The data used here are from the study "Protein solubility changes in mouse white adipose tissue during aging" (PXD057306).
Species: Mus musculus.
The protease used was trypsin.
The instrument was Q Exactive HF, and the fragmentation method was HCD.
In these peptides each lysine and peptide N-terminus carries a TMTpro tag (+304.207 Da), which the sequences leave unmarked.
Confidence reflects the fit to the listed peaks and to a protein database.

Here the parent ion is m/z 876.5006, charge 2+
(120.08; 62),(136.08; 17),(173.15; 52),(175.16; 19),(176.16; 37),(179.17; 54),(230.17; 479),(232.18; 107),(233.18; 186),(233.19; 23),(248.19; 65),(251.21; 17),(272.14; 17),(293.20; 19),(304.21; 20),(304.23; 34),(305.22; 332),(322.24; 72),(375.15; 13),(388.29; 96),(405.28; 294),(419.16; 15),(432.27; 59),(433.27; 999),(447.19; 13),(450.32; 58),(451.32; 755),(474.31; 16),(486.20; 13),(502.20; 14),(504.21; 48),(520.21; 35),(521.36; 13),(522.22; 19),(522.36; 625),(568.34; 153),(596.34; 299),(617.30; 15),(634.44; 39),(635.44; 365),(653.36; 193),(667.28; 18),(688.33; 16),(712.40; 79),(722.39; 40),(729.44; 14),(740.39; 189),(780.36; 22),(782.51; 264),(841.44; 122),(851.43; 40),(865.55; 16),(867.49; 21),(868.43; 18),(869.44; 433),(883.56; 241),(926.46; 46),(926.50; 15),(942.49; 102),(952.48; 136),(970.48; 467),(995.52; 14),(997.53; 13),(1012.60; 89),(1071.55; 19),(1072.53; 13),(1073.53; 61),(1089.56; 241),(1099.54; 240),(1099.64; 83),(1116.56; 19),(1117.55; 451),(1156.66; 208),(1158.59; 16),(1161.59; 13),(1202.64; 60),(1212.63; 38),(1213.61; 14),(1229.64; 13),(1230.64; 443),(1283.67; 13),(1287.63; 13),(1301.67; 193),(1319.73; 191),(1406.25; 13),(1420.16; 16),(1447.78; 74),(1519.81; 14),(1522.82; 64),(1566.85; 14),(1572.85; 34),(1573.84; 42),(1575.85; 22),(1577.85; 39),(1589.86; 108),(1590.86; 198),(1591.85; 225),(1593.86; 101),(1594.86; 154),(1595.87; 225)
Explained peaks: 120.08: imm(F) | 136.08: imm(Y) | 305.22: cleaved tag | 375.15: int GSET | 405.28: a1 | 433.27: b1 | 451.32: y1 | 522.36: y2 | 568.34: a2 | 596.34: b2 | 635.44: y3 | 653.36: b3 | 712.40: a4 | 722.39: b4-H2O | 740.39: b4 | 782.51: y4 | 841.44: a5 | 851.43: b5-H2O | 865.55: y5-H2O | 867.49: parent-H2O++ | 869.44: b5 | 883.56: y5 | 942.49: a6 | 952.48: b6-H2O | 970.48: b6 | 1012.60: y6 | 1089.56: a7 | 1099.54: b7-H2O | 1099.64: y7 | 1117.55: b7 | 1156.66: y8 | 1202.64: a8 | 1212.63: b8-H2O | 1213.61: b8-NH3 | 1230.64: b8 | 1283.67: b9-H2O | 1301.67: b9 | 1319.73: y9
Match: QYGSETFLAK (99%)
Modifications: only the fixed ones; Calculated monoisotopic mass: 1750.9751 Da; Precursor mass error: +6.6 ppm; Cleavages seen: 9 of 9; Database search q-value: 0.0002; Observed mass: 1750.987 Da